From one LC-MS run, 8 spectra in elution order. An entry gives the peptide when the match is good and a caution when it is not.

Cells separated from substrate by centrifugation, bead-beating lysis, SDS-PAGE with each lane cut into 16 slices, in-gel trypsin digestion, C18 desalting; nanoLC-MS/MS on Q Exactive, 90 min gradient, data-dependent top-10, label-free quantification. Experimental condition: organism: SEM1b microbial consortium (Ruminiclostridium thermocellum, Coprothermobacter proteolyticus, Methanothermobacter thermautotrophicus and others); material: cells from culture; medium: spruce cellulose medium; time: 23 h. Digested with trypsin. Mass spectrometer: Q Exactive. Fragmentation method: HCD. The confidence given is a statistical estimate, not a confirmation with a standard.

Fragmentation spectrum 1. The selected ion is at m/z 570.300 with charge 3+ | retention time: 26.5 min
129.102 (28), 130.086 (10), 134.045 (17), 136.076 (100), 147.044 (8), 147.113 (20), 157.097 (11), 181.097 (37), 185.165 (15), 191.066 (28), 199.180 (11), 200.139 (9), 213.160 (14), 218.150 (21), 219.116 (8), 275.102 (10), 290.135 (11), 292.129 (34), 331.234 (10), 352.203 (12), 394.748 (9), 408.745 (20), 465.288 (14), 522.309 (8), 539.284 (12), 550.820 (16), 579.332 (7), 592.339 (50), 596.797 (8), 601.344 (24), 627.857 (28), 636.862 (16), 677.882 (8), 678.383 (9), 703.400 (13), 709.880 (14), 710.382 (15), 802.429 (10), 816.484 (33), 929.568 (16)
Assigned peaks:
ion	m/z
int(VG-28)	129.10
y1	134.05
int(VG)	157.10
y2	191.07
y3	290.14
b7^2+	352.20
b8^2+	408.75
b9^2+	465.29
b11^2+	522.31
b12^2+	550.82
b13-18^2+	592.34
b13^2+	601.34
b14-18^2+	627.86
b14^2+	636.86
b7	703.40
b15^2+	710.38
b8	816.48
b9	929.57
Proposed peptide: AGHRPIALIGGGTAM(ox)VGD [99%]
Chemical formula: C72H121N23O23S; Monoisotopic mass: 1707.8726 Da; Bonds covered: 10 of 17; Species: Acetivibrio thermocellus; Termini: one end was not made by the enzyme

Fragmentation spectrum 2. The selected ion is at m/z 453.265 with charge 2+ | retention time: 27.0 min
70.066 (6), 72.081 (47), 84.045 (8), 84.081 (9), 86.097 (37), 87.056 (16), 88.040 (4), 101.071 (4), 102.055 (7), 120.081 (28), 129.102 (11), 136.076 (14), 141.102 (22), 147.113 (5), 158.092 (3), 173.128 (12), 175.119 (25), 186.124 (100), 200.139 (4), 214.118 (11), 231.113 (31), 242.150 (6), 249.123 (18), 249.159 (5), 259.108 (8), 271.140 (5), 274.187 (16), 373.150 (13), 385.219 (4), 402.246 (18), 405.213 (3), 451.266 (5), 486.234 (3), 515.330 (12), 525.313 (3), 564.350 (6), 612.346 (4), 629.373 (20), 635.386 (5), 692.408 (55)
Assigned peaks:
ion	m/z
immonium V	72.08
immonium L/I	86.10
a1	87.06
immonium Y	136.08
y1-17	158.09
y1	175.12
a2	186.12
b2	214.12
int(GAL)	242.15
b3	271.14
int(GALY)	405.21
y3	451.27
y4	564.35
y5	635.39
y6	692.41
Proposed peptide: (cam)-GVGALYIR [65%]

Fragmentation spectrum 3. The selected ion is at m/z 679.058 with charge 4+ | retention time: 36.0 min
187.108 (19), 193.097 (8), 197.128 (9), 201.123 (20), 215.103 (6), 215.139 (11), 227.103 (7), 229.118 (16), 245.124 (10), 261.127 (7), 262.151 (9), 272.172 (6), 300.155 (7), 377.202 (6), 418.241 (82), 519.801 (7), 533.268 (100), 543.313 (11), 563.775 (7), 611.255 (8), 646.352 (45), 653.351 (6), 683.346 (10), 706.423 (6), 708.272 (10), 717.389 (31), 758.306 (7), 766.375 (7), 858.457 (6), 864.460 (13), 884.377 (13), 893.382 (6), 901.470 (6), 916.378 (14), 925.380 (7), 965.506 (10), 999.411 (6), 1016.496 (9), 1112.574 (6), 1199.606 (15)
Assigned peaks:
ion	m/z
int(VS)	187.11
b2-64	197.13
int(ID-28)	201.12
int(ID)	229.12
y2-17	245.12
b2	261.13
y2	262.15
int(AID)	300.16
y4	418.24
y5	533.27
y6	646.35
y7	717.39
y8	864.46
y9	965.51
y10	1112.57
y11	1199.61
Proposed peptide: LM(ox)DMGHMSPMEHVSFTFAIDGVSR picked at isotope +2 [60%]; alternatively LMDMGHMSPM(ox)EHVSFTFAIDGVSR picked at isotope +2 [10%]; alternatively LMDMGHM(ox)SPMEHVSFTFAIDGVSR picked at isotope +2 [10%]; alternatively LMDM(ox)GHMSPMEHVSFTFAIDGVSR picked at isotope +2 [10%]
The fragments leave the site open.
Species: Tepidanaerobacter acetatoxydans

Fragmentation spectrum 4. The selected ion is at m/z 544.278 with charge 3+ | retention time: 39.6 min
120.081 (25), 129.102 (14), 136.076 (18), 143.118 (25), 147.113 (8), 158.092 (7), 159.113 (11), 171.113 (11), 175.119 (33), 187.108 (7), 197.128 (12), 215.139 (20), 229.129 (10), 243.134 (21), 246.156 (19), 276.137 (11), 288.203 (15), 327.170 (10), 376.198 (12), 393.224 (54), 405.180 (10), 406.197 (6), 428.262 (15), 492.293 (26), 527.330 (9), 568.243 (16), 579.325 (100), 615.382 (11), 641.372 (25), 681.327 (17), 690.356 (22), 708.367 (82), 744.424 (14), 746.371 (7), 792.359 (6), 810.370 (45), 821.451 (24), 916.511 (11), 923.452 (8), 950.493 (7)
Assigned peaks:
ion	m/z
immonium F	120.08
immonium Y	136.08
y1-17	158.09
int(SV-28)	159.11
y1	175.12
int(SV)	187.11
int(LE-28)	215.14
y2-17	229.13
int(LE)	243.13
y2	246.16
b2	276.14
y3-17	376.20
y3	393.22
b3	405.18
int(Q(deam)YL)	406.20
y4	492.29
b4	568.24
y5	579.33
b5	681.33
y6-18	690.36
y6	708.37
b6-64	746.37
b6-18	792.36
b6	810.37
y7	821.45
b7	923.45
y8	950.49
Proposed peptide: M(ox)KQ(deam)YLEIESVFAR [99%]
Chemical formula: C73H115N17O23S; Monoisotopic mass: 1629.8072 Da; Bonds covered: 11 of 12; Species: Acetivibrio thermocellus

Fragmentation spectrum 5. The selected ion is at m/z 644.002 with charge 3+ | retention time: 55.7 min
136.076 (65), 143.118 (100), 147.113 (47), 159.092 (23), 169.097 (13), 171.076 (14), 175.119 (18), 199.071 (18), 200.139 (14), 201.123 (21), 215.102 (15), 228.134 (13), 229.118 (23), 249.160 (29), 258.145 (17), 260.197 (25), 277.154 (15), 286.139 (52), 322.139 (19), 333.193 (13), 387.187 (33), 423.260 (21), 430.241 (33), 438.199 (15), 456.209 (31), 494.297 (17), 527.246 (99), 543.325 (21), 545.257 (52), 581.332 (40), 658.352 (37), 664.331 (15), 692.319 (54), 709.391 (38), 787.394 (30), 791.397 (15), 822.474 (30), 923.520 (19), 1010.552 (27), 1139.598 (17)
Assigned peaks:
ion	m/z
immonium Y	136.08
a1	143.12
y1	147.11
int(VE-28)	201.12
int(VE)	229.12
int(YI-28)	249.16
a2	258.15
y2	260.20
int(YI)	277.15
b2	286.14
int(SAY)	322.14
b3	387.19
y3	423.26
b4-18	456.21
y4	494.30
b5-18	527.25
b5	545.26
y5	581.33
a6	664.33
b6	692.32
y6	709.39
b7	791.40
y7	822.47
y8	923.52
y9	1010.55
y10	1139.60
Proposed peptide: (cam)-IDTSAFVESTLQSAYIK [75%]

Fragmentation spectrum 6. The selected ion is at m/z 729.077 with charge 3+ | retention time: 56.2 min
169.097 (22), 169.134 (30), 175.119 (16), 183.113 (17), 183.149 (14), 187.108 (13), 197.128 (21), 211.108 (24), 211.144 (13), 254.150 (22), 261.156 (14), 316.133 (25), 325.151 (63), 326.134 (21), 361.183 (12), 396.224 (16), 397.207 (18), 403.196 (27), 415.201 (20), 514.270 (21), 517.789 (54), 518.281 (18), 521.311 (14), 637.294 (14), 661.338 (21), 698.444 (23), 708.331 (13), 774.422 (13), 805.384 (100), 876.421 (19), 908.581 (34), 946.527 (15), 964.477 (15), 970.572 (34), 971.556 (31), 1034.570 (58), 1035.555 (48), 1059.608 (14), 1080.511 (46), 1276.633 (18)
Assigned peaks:
ion	m/z
b3-18^2+	169.13
y1	175.12
int(PVG)	254.15
y3	361.18
y7^2+	403.20
y5	637.29
b6	698.44
y6	708.33
y7	805.38
y8	876.42
b8	908.58
y10	1080.51
y12	1276.63
Proposed peptide: IKITEIPIPVGFAPAFEGER picked at isotope +1 [90%]
Chemical formula: C103H162N24O28; Monoisotopic mass: 2183.1990 Da; Bonds covered: 9 of 19; Species: Tepidanaerobacter acetatoxydans

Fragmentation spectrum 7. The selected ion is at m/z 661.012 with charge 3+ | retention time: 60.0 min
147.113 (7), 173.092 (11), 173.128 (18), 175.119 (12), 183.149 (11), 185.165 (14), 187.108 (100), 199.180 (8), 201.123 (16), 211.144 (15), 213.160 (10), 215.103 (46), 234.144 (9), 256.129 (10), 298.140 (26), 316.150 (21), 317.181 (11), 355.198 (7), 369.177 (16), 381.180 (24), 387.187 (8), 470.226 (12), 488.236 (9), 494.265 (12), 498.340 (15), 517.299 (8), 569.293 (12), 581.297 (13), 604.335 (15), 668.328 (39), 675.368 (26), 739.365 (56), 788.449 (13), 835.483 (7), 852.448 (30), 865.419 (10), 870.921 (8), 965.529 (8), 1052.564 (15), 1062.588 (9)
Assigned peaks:
ion	m/z
y1	147.11
int(VT-28)	173.13
a2	187.11
int(VT)	201.12
b2	215.10
y2	234.14
b3-18	298.14
b3	316.15
int(GTVE)	387.19
y6	668.33
y7	739.37
y8	852.45
y9	965.53
y10	1052.56
Proposed peptide: DVTGTVENISLIAASIM(diox)SK [85%]
Chemical formula: C83H145N21O32S; Monoisotopic mass: 1980.0085 Da; Bonds covered: 9 of 18; Species: Thermoclostridium stercorarium

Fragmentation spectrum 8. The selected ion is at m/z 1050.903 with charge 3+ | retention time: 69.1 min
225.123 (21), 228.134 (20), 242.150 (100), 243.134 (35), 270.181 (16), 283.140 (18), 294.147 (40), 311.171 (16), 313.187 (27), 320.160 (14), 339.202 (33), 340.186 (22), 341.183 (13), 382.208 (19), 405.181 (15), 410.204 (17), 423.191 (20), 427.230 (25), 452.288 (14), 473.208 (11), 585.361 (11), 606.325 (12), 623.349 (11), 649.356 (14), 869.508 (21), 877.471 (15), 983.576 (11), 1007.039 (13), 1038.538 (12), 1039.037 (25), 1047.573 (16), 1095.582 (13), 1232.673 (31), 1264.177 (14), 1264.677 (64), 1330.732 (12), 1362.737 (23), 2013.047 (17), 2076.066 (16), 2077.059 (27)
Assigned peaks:
ion	m/z
b2-17	225.12
b2	242.15
int(IE)	243.13
int(ANP)	283.14
y2	294.15
int(NPV)	311.17
b3	313.19
int(PIQ)	339.20
int(ANPV)	382.21
y3-18	405.18
b4-17	410.20
y3	423.19
b4	427.23
int(PIQL)	452.29
y5-64	585.36
b6-17	606.33
b6	623.35
y5	649.36
y7	877.47
y9-64	983.58
y18^2+	1039.04
y9	1047.57
y19^2+	1095.58
y22-64^2+	1232.67
y22^2+	1264.68
y24-64^2+	1330.73
y24^2+	1362.74
y18-64	2013.05
y18	2077.06
Proposed peptide: LQANPVPIQLPIGKEDN(deam)FQGIIDLIEM(ox)K [30%]; alternatively LQANPVPIQLPIGKEDNFQ(deam)GIIDLIEM(ox)K [30%]; alternatively LQANPVPIQ(deam)LPIGKEDNFQGIIDLIEM(ox)K [20%]
The fragments leave the site open.